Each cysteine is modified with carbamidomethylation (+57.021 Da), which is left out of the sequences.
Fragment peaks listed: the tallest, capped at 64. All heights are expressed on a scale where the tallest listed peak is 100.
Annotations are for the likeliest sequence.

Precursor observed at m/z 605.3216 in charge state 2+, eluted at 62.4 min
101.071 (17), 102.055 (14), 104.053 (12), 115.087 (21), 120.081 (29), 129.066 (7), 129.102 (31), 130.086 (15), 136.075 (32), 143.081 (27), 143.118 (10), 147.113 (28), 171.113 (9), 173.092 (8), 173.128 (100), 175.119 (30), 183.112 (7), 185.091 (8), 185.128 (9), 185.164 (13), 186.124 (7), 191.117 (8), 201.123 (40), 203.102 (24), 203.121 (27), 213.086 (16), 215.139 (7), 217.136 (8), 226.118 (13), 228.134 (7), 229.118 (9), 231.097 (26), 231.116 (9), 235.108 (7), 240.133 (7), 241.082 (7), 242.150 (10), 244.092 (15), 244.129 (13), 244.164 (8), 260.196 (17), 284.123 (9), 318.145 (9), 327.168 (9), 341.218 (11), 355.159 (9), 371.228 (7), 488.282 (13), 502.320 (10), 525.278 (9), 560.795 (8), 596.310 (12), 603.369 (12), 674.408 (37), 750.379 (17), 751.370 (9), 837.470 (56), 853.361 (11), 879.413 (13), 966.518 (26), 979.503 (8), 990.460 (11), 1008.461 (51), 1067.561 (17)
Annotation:
147.113,y1
260.196,y2
502.320,y4
603.369,y5
674.408,y6
837.470,y7
966.518,y8
1067.561,y9
143.081,b2
244.129,b3
129.102,y1-H2O
130.086,y1-NH3
371.228,y3-H2O
525.278,y9-H2O^2+
560.795,y10-H2O^2+
226.118,b3-H2O
355.159,b4-H2O
115.087,a2
596.310,precursor-H2O^2+
102.055,imm(E)
136.075,imm(Y)
Interpretation: AATEYATLELK
Reliability: secure, 99%
Runners-up: none found
Modifications: none; Molecular formula: C54H88N12O19; Calculated mass: 1208.6289 Da; Error: -0.2 ppm; Matched intensity: 38%; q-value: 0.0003; Residues whose order the peaks leave open: L8-E9

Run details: The sample was obtained from Marchantia polymorpha. Recorded for this sample: run type: fraction series; material: thallus with rhizoids; pooled conditions: Tak-1, Tak-2, Mpfer-1, Mpmri-1; extract: strong cation exchange fractionation; fraction: SCX fraction 5. Peptides were produced with trypsin as the protease. Tandem mass spectra were obtained on Q Exactive Plus by means of HCD fragmentation.